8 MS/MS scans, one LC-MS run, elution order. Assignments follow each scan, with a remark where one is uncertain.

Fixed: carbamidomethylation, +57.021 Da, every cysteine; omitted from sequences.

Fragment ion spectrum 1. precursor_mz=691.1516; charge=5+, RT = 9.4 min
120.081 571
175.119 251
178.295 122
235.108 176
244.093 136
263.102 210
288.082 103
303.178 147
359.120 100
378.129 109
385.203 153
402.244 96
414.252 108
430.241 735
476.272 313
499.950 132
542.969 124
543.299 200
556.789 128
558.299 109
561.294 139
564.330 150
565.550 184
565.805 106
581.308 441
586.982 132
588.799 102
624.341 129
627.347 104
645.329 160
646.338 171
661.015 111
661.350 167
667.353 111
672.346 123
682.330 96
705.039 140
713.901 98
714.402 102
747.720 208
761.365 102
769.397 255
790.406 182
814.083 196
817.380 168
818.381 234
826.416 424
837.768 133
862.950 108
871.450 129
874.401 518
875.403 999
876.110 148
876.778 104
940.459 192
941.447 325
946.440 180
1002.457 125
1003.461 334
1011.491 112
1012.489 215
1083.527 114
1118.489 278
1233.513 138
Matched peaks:
| m/z | ion |
|---|---|
| 175.119 | y1 |
| 244.093 | internal EN |
| 385.203 | y7^2 |
| 414.252 | b12^3 |
| 430.241 | y4 |
| 476.272 | b14^3 |
| 499.950 | b15^3 |
| 542.969 | b16^3 |
| 543.299 | b16^3 iso1 |
| 558.299 | y5 |
| 564.330 | b11^2 |
| 581.308 | b17^3 |
| 672.346 | y6 |
| 705.039 | b20^3 |
| 713.901 | b14^2 |
| 714.402 | b14^2 iso1 |
| 747.720 | b21^3 |
| 769.397 | y7 |
| 790.406 | b22^3 |
| 814.083 | b23^3 |
| 826.416 | y8 |
| 837.768 | b24^3 |
| 862.950 | b17-NH3^2 |
| 871.450 | b17^2 |
| 876.110 | b25^3 |
| 941.447 | y9 |
| 1012.489 | y10 |
| 1083.527 | y11 |
Match: RGPARPRPAPAIGEAEDKENQQAAN[+0.9840]GPNQPSAR
Estimated probability: 85%
Runners-up: another sequence or form (15%)

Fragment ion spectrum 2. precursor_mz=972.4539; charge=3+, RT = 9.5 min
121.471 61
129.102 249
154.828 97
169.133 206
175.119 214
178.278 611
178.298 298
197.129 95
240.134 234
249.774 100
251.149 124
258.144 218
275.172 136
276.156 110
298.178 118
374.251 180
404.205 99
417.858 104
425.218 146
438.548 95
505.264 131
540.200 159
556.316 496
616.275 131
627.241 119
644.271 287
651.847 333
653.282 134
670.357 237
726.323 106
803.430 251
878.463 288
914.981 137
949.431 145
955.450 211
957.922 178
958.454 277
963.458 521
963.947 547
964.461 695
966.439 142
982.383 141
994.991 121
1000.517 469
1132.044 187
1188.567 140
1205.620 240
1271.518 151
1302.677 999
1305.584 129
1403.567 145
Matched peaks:
| m/z | ion |
|---|---|
| 175.119 | y1 |
| 374.251 | y3 |
| 540.200 | b6 |
| 653.282 | b7 |
| 670.357 | y6-H2O |
| 914.981 | y16^2 |
| 957.922 | b18^2 |
| 966.439 | p-NH3^3 |
| 994.991 | y17^2 |
| 1000.517 | y9 |
Match: CGGAGHIASDCKFQRPGDPQSAQDKAR as its M+1 isotope
Estimated probability: 90%

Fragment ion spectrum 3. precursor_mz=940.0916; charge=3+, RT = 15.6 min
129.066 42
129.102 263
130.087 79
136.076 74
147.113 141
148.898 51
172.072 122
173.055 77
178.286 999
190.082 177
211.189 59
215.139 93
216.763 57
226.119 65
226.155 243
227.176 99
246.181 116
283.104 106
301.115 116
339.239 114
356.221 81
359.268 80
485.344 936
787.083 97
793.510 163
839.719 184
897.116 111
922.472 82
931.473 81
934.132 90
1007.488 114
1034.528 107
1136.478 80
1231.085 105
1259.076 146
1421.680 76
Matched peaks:
| m/z | ion |
|---|---|
| 129.102 | y1-H2O |
| 130.087 | y1-NH3 |
| 136.076 | imm(Y) |
| 147.113 | y1 |
| 173.055 | b2 |
| 246.181 | y2 |
| 283.104 | b3-H2O |
| 301.115 | b3 |
| 359.268 | y3 |
| 839.719 | y22^3 |
| 1007.488 | y18^2 |
| 1259.076 | y22^2 |
Match: DGQPCMDHDRQTGEGVGPQEYTLVK as its M+1 isotope
Estimated probability: 90%

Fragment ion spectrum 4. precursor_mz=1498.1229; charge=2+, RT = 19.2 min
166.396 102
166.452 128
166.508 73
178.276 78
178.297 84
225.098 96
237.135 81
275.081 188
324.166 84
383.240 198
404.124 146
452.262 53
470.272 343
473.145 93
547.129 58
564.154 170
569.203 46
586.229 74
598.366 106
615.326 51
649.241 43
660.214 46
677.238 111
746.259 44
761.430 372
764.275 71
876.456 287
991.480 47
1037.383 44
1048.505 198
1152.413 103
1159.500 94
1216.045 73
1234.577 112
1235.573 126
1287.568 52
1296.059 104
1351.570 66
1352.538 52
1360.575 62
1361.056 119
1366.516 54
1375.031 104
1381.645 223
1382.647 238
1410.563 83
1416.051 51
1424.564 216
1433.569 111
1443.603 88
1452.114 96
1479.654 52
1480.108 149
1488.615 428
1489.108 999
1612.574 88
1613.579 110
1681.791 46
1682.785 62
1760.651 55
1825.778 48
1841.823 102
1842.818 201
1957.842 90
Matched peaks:
| m/z | ion |
|---|---|
| 225.098 | internal SH |
| 237.135 | internal HV |
| 275.081 | b2 |
| 324.166 | internal SHV |
| 383.240 | y3 |
| 404.124 | b3 |
| 452.262 | y4-H2O |
| 470.272 | y4 |
| 547.129 | b4-NH3 |
| 564.154 | b4 |
| 598.366 | y5 |
| 649.241 | a5 |
| 660.214 | b5-NH3 |
| 677.238 | b5 |
| 746.259 | b6-H2O |
| 761.430 | y6 |
| 764.275 | b6 |
| 876.456 | y7 |
| 991.480 | y8 |
| 1037.383 | b8 |
| 1048.505 | y9 |
| 1152.413 | b9 |
| 1234.577 | y10 |
| 1235.573 | y10 iso1 |
| 1351.570 | y22-NH3^2 |
| 1381.645 | y11 |
| 1382.647 | y11 iso1 |
| 1479.654 | y12-NH3 |
| 1488.615 | p-NH3^2 |
| 1489.108 | p-NH3^2 iso1 |
| 1612.574 | b13 |
| 1613.579 | b13 iso1 |
| 1681.791 | y14 |
| 1682.785 | y14 iso1 |
| 1841.823 | y15 |
| 1842.818 | y15 iso1 |
Match: NCECLSCIDCGKDFWGDDYKSHVK as its M+2 isotope
Estimated probability: 99%

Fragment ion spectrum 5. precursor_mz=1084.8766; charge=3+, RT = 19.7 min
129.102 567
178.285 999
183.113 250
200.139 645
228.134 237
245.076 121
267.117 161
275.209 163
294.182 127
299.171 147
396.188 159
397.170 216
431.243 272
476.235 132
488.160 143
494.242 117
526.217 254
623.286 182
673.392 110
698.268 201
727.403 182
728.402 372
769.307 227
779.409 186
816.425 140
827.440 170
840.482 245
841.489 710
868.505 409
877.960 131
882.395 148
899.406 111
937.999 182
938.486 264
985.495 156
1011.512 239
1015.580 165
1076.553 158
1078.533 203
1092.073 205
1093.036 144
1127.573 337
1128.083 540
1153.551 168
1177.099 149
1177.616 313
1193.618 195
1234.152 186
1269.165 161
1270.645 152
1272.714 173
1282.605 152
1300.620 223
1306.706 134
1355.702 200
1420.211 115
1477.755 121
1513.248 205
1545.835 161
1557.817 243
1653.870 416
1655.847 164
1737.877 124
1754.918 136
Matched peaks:
| m/z | ion |
|---|---|
| 129.102 | y1-H2O |
| 200.139 | a2 |
| 228.134 | b2 |
| 275.209 | y2 |
| 299.171 | b3 |
| 396.188 | b4-H2O |
| 397.170 | b4-NH3 |
| 526.217 | b5-NH3 |
| 698.268 | b7-NH3 |
| 769.307 | b8-NH3 |
| 827.440 | y14^2 |
| 877.960 | y15^2 |
| 882.395 | b9-NH3 |
| 899.406 | b9 |
| 985.495 | y17^2 |
| 1078.533 | p-H2O^3 |
| 1092.073 | y20^2 |
| 1127.573 | y21^2 |
| 1128.083 | y21^2 iso1 |
| 1177.099 | y22^2 |
| 1193.618 | y10 |
| 1269.165 | y24^2 |
| 1282.605 | b14 |
| 1306.706 | y11 |
| 1653.870 | y14 |
| 1737.877 | y15-NH3 |
| 1754.918 | y15 |
Match: QVADEGDALVAGGVSQTPSYLSCKSEVEVKK as its M+1 isotope
Estimated probability: 90%

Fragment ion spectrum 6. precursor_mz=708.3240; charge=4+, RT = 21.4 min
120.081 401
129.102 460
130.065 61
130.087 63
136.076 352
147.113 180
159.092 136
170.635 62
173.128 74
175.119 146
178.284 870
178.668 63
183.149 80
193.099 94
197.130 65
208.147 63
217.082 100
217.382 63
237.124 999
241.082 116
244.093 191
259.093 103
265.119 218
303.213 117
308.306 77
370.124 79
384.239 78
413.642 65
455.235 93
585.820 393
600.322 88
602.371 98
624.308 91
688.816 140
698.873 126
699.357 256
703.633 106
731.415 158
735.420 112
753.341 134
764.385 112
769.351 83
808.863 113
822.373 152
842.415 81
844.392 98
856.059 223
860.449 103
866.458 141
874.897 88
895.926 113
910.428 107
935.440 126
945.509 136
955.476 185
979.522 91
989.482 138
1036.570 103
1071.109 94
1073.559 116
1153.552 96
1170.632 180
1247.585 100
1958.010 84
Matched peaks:
| m/z | ion |
|---|---|
| 120.081 | imm(F) |
| 129.102 | y1-H2O |
| 130.087 | y1-NH3 |
| 136.076 | imm(Y) |
| 147.113 | y1 |
| 237.124 | a2 |
| 265.119 | b2 |
| 602.371 | y5 |
| 688.816 | y11^2 |
| 731.415 | y6 |
| 753.341 | y12^2 |
| 808.863 | y13-NH3^2 |
| 822.373 | b7 |
| 860.449 | y7 |
| 935.440 | b8 |
| 989.482 | y8 |
| 1247.585 | y10 |
Match: TYDQAKDLFNQEEEEEEEEIRGK as its M+1 isotope
Estimated probability: 98%

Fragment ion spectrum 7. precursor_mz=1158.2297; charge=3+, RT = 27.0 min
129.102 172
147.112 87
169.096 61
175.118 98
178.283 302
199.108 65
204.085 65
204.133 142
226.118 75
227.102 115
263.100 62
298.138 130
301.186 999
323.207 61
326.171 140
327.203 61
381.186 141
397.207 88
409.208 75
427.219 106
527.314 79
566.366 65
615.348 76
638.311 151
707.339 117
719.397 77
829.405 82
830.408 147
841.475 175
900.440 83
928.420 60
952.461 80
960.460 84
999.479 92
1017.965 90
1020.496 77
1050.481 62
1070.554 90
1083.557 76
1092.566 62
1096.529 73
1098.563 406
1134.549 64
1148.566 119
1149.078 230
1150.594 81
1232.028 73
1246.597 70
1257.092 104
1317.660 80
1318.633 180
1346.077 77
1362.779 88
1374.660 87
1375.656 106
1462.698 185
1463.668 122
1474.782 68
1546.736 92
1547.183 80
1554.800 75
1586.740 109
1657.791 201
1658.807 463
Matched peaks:
| m/z | ion |
|---|---|
| 129.102 | y1-H2O |
| 147.112 | y1 |
| 204.133 | y2 |
| 226.118 | b2-H2O |
| 227.102 | b2-NH3 |
| 301.186 | y3 |
| 327.203 | internal PTK |
| 381.186 | b3 |
| 829.405 | b7 |
| 960.460 | y8 |
| 1020.496 | b19^2 |
| 1098.563 | b10 |
| 1134.549 | b21^2 |
| 1257.092 | b23^2 |
| 1318.633 | y11 |
| 1546.736 | y28^2 |
| 1586.740 | b28^2 |
Match: KDHPFGFVAVPTKNPDGTMN[+0.9840]LMNWECAIPGK
Estimated probability: 45%
Runners-up: KDHPFGFVAVPTKNPDGTMNLMNWECAIPGK as its M+1 isotope (35%); KDHPFGFVAVPTKN[+0.9840]PDGTMNLMNWECAIPGK (10%)
Either deamidation, or the instrument picked a heavier isotope.

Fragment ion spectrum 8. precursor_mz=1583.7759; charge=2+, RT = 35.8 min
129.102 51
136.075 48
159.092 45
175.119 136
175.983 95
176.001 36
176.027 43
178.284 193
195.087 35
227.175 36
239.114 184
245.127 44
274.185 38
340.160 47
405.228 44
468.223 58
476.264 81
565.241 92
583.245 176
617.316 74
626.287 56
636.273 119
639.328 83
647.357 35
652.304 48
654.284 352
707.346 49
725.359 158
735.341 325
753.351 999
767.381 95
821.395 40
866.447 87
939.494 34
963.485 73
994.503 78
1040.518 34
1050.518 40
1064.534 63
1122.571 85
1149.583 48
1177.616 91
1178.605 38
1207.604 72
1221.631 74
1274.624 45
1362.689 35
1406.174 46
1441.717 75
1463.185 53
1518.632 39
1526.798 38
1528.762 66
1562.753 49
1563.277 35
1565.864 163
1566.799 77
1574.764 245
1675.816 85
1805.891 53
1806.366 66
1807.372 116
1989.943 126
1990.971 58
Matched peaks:
| m/z | ion |
|---|---|
| 136.075 | imm(Y) |
| 175.119 | y1 |
| 239.114 | b2 |
| 274.185 | y2 |
| 340.160 | b3 |
| 405.228 | y3 |
| 468.223 | b4 |
| 476.264 | y4 |
| 565.241 | b5-H2O |
| 583.245 | b5 |
| 626.287 | a6 |
| 636.273 | b6-H2O |
| 639.328 | y5 |
| 654.284 | b6 |
| 725.359 | a7 |
| 735.341 | b7-H2O |
| 753.351 | b7 |
| 767.381 | y6 |
| 866.447 | y7 |
| 963.485 | b9 |
| 994.503 | y8 |
| 1064.534 | b10 |
| 1122.571 | y9 |
| 1177.616 | b11 |
| 1207.604 | y21^2 |
| 1221.631 | y10 |
| 1362.689 | b13 |
| 1441.717 | y12 |
| 1528.762 | y13 |
| 1574.764 | p-H2O^2 |
| 1675.816 | y14 |
| 1989.943 | y17 |
Match: THTQDAVPLTLGQEFSGYVQQVQYAMVR
Estimated probability: 90%

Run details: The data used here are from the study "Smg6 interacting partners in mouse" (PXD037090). The biological material was derived from Mus musculus. Experimental condition: material: chromatoid body from testis; genotype: Smg6 germ-cell conditional knockout (Ngn3-Cre); extract: DDX4 immunoprecipitation (chromatoid body isolation). Protease: trypsin. Instrument and fragmentation method: LTQ Orbitrap Elite, HCD.